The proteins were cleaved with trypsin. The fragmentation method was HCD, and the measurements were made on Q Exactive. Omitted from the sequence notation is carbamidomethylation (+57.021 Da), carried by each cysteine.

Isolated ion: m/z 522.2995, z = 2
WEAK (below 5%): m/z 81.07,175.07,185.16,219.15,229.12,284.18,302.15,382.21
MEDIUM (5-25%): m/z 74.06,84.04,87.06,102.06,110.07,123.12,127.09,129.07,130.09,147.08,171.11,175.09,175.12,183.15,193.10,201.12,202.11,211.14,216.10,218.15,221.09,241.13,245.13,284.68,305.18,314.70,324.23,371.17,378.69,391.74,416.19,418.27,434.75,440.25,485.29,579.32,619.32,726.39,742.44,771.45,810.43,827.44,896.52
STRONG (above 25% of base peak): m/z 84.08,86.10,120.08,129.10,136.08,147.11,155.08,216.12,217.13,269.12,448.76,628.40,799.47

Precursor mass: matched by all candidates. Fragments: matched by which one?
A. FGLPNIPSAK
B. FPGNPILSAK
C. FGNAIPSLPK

FPGNPILSAK, listed as B. Matched b and y ions per candidate: 5 for A, 13 for B and 3 for C.

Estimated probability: 0.99
What each peak is: 120.08 [Imm-F] | 448.76 [y9²⁺] | 86.10 [Imm-L/I] | 628.40 [y6] | 269.12 [internal PGN] | 799.47 [y8] | 147.11 [y1] | 155.08 [internal PG] | 129.10 [y1-H2O] | 217.13 [a2] | 84.08 [Imm-K-NH3] | 305.18 [y3] | 130.09 [y1-NH3] | 418.27 [y4] | 245.13 [b2] | 127.09 [internal PG-CO] | 896.52 [y9] | 742.44 [y7] | 218.15 [y2] | 201.12 [y2-NH3] | 87.06 [Imm-N] | 211.14 [internal PI] | 183.15 [internal PI-CO] | 440.25 [y9-NH3²⁺] | 416.19 [b4] | 314.70 [y6²⁺] | 324.23 [internal PIL] | 302.15 [b3] | 382.21 [internal GNPI]